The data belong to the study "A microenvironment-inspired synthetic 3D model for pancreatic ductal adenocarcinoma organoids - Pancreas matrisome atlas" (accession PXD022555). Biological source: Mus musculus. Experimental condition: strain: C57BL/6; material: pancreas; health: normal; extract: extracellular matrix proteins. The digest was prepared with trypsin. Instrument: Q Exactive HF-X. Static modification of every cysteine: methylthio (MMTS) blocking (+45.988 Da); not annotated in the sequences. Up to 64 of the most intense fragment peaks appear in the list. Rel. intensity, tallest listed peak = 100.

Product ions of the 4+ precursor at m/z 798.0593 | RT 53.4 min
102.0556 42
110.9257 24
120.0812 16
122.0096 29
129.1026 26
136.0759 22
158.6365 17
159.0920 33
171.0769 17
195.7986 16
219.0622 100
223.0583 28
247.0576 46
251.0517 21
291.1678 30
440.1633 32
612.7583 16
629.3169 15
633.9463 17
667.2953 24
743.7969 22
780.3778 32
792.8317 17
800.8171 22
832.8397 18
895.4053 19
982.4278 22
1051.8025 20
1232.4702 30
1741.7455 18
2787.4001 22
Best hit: CPPGFTQHHTACIDNNECTSDINLCGSK (90%)
PTMs: only the fixed ones | Elemental formula: C126H197N37O44S8 | Calculated mass: 3188.2081 Da | Share of listed intensity explained: 64% | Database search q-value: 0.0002 | Taxon: Mus musculus | Measured neutral mass: 3188.208 Da
Marked peaks: 102.0556 imm(E) | 120.0812 imm(F) | 122.0096 a1 | 129.1026 y1-H2O | 219.0622 a2 | 223.0583 int. CT-CO | 247.0576 b2 | 251.0517 int. CT | 291.1678 y3 | 440.1633 y4 | 667.2953 y6 | 780.3778 y7 | 800.8171 b14^2 | 895.4053 y8 | 982.4278 y9 | 1232.4702 y11